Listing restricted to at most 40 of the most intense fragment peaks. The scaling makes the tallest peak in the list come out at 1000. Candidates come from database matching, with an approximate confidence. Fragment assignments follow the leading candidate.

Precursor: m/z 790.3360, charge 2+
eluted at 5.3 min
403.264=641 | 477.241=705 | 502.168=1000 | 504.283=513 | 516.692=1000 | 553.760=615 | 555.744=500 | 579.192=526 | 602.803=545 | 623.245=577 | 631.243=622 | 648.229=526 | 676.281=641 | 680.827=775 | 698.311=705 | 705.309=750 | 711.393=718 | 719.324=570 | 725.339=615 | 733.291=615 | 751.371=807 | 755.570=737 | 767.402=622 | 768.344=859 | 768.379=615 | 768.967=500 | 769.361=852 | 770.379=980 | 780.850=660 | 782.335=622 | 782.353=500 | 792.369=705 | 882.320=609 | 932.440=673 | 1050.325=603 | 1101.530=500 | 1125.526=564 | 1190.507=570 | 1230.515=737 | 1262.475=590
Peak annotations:
y5: 504.283
b6: 648.229
b8 +YA: 882.320
b12++: 631.243
y8-H2O: 751.371
Peptide: ATGC[+57.0215]EEYAGHGQATK
Match confidence: tentative, 45%
Precursor neutral mass: 1578.657 Da

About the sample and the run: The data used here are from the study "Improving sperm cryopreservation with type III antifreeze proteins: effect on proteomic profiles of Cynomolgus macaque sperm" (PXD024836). Conditions of this sample: organism: Macaca fascicularis; material: sperm. The peptides come from proteins digested with trypsin. Analysis was carried out on timsTOF Pro.